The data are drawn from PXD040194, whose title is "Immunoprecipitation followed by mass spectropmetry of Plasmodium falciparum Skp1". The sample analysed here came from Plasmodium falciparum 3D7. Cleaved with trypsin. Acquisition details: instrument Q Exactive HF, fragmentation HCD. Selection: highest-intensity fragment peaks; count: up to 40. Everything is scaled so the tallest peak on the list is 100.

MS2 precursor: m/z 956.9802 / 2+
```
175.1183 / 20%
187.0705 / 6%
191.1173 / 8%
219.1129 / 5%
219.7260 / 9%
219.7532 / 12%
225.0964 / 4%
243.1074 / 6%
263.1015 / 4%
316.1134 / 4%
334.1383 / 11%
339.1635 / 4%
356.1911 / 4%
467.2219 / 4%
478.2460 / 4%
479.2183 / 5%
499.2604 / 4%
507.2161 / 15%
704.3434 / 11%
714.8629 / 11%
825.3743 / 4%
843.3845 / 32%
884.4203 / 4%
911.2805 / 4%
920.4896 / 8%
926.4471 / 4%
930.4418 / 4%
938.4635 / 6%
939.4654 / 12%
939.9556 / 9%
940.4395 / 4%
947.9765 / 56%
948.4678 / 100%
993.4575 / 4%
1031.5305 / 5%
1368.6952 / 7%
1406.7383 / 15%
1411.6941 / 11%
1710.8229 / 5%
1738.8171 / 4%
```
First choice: QNLEPLFEQYINNLR with a sodium ion in place of a proton (+21.982 Da) (unlocalised) 40%
Neutral mass: 1911.946 Da
Ions assigned:
```
175.1183 / 20% y1
187.0705 / 6% unknown
191.1173 / 8% unknown
219.1129 / 5% unknown
219.7260 / 9% unknown
219.7532 / 12% unknown
225.0964 / 4% b2-H2O
243.1074 / 6% b2
263.1015 / 4% unknown
316.1134 / 4% unknown
334.1383 / 11% unknown
339.1635 / 4% b3-NH3
356.1911 / 4% b3
467.2219 / 4% unknown
478.2460 / 4% unknown
479.2183 / 5% a4
499.2604 / 4% y4-NH3
507.2161 / 15% b4
704.3434 / 11% unknown
714.8629 / 11% unknown
825.3743 / 4% unknown
843.3845 / 32% unknown
884.4203 / 4% y14-NH3++
911.2805 / 4% unknown
920.4896 / 8% y7
926.4471 / 4% unknown
930.4418 / 4% unknown
938.4635 / 6% unknown
939.4654 / 12% unknown
939.9556 / 9% unknown
940.4395 / 4% unknown
947.9765 / 56% p-H2O++
948.4678 / 100% p-NH3++
993.4575 / 4% b8
1031.5305 / 5% y8-H2O
1368.6952 / 7% unknown
1406.7383 / 15% y11
1411.6941 / 11% unknown
1710.8229 / 5% unknown
1738.8171 / 4% b14
```